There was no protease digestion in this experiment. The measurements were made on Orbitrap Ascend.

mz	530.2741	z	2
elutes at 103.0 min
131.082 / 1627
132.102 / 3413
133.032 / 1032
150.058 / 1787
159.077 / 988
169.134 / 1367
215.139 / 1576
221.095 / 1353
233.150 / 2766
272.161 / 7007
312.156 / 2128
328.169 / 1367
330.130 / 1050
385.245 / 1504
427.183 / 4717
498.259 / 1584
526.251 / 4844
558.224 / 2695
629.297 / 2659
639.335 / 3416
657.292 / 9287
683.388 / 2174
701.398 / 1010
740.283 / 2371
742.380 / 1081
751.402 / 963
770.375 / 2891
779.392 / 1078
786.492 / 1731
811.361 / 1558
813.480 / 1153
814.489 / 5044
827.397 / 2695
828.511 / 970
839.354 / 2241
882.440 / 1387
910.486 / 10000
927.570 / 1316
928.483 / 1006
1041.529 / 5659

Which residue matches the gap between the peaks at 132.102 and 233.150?
The peaks are 101.048 apart, matching threonine (T) with residue mass 101.048.

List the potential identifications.
MPVDDVIGTL
Reliability: firm, 99%

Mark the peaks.
132.10 y1 | 233.15 y2 | 328.17 b3 | 558.22 b5 | 657.29 b6 | 770.38 b7 | 827.40 b8 | 215.14 y2-18 | 272.16 y3-18 | 385.25 y4-18 | 910.49 y9-18 | 629.30 a6 | 742.38 a7 | 131.08 internal GT-28 | 159.08 internal GT | 312.16 internal PVD | 330.13 internal VDD | 427.18 internal PVDD | 526.25 internal PVDDV | 639.34 internal PVDDVI

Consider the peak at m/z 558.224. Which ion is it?
The m/z 558.224 peak is b5, meaning the first 5 residues (MPVDD), charge 1+.

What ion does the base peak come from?
The signal at m/z 910.486 is annotated y9-18: the last 9 residues (PVDDVIGTL), charge 1+ after loss of water.

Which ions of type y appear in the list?
y1 and y2.